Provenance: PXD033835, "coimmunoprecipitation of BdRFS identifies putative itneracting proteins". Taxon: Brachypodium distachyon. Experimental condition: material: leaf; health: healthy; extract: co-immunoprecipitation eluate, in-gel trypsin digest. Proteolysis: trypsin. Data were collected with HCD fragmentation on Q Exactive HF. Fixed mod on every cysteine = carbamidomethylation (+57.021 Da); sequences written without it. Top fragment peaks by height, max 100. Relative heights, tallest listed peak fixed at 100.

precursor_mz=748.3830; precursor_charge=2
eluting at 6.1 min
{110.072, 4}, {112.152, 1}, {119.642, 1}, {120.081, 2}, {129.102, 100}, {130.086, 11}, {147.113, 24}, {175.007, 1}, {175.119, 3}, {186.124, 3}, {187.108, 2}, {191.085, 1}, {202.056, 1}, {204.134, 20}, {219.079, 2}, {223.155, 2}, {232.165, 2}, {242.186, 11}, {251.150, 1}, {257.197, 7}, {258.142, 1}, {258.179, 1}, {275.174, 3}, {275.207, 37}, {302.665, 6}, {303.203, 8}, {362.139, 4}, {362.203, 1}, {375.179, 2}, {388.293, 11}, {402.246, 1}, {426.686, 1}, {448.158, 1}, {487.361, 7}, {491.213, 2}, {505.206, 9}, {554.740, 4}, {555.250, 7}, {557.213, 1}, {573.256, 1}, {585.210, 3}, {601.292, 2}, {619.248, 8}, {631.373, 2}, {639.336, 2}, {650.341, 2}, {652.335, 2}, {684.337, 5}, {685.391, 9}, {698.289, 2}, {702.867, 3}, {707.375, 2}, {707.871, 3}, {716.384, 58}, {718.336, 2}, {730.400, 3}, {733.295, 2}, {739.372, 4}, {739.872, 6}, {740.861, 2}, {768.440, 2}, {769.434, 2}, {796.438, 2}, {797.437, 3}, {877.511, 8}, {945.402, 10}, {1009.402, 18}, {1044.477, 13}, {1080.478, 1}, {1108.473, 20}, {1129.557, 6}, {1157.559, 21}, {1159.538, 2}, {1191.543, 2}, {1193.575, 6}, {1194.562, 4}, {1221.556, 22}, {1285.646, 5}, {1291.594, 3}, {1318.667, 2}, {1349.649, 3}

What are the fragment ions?
147.113 is y1 +K, 275.207 is y2 +K, 388.293 is y3 +I, 487.361 is y4 +V, 877.511 is y8, 219.079 is b2 +AM[+15.9949], 375.179 is b3 +R, 619.248 is b5 +ED, 733.295 is b7 +GG, 1009.402 is b9 +FE, 505.206 is b9^2+, 1108.473 is b10 +V, 554.740 is b10^2+, 1221.556 is b11 +I, 1349.649 is b12 +K, 129.102 is y1-18, 130.086 is y1-17, 257.197 is y2-18, 258.179 is y2-17, 555.250 is b5-64, 945.402 is b9-64, 1044.477 is b10-64, 1157.559 is b11-64, 1285.646 is b12-64, 191.085 is a2, 1080.478 is a10, 716.384 is precursor-64^2+, 739.372 is precursor-18^2+, 739.872 is precursor-17^2+, 120.081 is immonium F

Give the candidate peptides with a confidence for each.
#1 AM[+15.9949]REDGGFEVIKK, 99%

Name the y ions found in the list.
y1, y2, y3, y4 and y8.

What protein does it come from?
Glutamine synthetase (LOC100842712, I1J2T4), residues 314 to 326.